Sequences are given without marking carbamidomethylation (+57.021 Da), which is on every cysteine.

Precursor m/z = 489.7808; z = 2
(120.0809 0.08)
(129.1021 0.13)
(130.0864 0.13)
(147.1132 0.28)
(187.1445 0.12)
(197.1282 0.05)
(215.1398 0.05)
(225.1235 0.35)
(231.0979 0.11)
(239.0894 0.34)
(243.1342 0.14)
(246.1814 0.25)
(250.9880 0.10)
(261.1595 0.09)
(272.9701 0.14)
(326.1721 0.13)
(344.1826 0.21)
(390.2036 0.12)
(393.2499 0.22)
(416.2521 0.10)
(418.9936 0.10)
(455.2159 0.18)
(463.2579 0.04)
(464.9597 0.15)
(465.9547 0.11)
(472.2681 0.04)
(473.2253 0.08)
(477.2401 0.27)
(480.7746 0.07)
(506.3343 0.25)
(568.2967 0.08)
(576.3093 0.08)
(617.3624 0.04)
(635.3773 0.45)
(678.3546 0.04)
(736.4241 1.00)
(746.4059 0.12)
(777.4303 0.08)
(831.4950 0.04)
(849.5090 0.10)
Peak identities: 147.1132 (y1), 246.1814 (y2), 393.2499 (y3), 506.3343 (y4), 635.3773 (y5), 736.4241 (y6), 849.5090 (y7), 243.1342 (b2), 344.1826 (b3), 473.2253 (b4), 129.1021 (y1-H2O), 130.0864 (y1-NH3), 617.3624 (y5-H2O), 831.4950 (y7-H2O), 416.2521 (y7-H2O 2+), 225.1235 (b2-H2O), 326.1721 (b3-H2O), 455.2159 (b4-H2O), 568.2967 (b5-H2O), 215.1398 (a2), 480.7746 (precursor-H2O 2+), 231.0979 (int. TE), 261.1595 (int. LF), 390.2036 (int. ELF), 120.0809 (imm. F)
ID: [Acetyl]-SLTELFVK (prob. 0.99)
Modifications: acetylation on the N-terminus | Bond coverage: 7 of 7 | From protein: CCA tRNA nucleotidyltransferase 1, mitochondrial (TRNT1, Q96Q11) | Location: 47-54 | Order not shown by the fragments: none

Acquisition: Source organism: Homo sapiens. The digestion used trypsin. Fragmentation type: HCD.